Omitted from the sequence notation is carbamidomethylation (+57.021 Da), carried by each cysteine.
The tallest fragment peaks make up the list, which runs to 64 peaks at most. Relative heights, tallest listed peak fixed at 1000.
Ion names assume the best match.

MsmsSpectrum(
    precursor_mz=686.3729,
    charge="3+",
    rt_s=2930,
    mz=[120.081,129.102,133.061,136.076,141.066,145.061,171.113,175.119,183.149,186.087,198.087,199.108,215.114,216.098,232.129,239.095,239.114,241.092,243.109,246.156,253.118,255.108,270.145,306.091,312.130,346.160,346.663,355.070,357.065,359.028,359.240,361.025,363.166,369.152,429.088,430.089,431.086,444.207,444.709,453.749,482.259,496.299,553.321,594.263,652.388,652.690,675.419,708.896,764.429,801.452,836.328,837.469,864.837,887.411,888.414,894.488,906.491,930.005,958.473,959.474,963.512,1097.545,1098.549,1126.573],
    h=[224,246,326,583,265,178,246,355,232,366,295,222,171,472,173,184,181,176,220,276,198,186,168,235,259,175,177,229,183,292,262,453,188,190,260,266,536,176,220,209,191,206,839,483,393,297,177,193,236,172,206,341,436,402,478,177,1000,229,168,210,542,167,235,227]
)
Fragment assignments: y1 175.12; y6 764.43; y12^2 708.90; y14^2 801.45; y16^2 894.49; y17^2 930.01; y18^3 652.69; b2 199.11; b3 270.15; a2 171.11; immonium Y 136.08
Match: TPAADGKPAKQEVVEYVVR
Confidence in the match: 0.90
Close rivals: -
PTMs: none
Formula: C91H149N25O29
Monoisotopic mass: 2056.0953 Da
Mass error: +0.8 ppm
Intensity explained: 16%
Bond coverage: 7 of 18
Observed mass: 2056.097 Da
Residues the ladder does not order: A4-D5, G6-K7, P8-V13, V14-V18
Looks chimeric with: THSGPNPPVAPLPQEAEDAK (3+), giving b2 239.11; b6 594.26; y8 887.41; b10 958.47; y10 1097.55

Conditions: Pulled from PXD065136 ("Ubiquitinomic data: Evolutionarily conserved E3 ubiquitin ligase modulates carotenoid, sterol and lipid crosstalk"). Organism of origin: Phaffia rhodozyma. Recorded for this sample: strain: CBS 6938; material: cells; time: 12 h culture; extract: K-ε-GG ubiquitin remnant peptide enrichment. Proteolysis was carried out with trypsin. Fragmentation: HCD; instrument: Q Exactive HF-X.